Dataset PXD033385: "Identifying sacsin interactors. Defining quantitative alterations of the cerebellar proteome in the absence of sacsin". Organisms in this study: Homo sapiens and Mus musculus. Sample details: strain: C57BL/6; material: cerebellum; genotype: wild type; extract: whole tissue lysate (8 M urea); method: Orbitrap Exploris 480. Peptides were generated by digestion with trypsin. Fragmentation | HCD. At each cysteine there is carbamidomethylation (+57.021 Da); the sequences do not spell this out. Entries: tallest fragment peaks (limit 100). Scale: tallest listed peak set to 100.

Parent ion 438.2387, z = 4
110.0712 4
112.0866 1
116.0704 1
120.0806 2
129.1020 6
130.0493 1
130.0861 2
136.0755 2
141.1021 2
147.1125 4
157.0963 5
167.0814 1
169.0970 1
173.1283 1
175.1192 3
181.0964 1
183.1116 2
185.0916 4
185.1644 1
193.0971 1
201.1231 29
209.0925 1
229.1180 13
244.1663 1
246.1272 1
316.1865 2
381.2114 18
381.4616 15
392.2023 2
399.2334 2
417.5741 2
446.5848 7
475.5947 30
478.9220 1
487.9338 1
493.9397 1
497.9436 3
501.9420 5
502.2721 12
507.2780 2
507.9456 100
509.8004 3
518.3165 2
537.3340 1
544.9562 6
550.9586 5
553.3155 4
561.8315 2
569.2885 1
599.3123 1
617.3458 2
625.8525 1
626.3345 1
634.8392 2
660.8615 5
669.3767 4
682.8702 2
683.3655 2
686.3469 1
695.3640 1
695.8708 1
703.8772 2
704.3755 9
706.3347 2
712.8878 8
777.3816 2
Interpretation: VEPSSQSPGRSPRLPR
Confidence: high, 99%
Molecular formula: C73H124N26O24 | Monoisotopic mass: 1748.9282 Da | Neutral mass: 1748.926 Da | Residues the ladder does not order: P8-P15
Ion assignments:
y14+++: 507.9456
y13+++: 475.5947
a2+: 201.1231
y14++++: 381.2114
y14++++ isotope: 381.4616
b2+: 229.1180
y13-NH3++: 704.3755
y13++: 712.8878
y12+++: 446.5848
int(PS-CO): 157.0963
y15+++: 550.9586
y12-NH3++: 660.8615
y12++: 669.3767
int(PS): 185.0916
y10-NH3++: 553.3155
y9-NH3++: 509.8004
y1+: 175.1192
y9++: 518.3165
y10++: 561.8315
y11-NH3++: 617.3458
y11+++: 417.5741
y13-H2O++: 703.8772
y11++: 625.8525
imm R-NH3: 112.0866
int(PS-H2O): 167.0814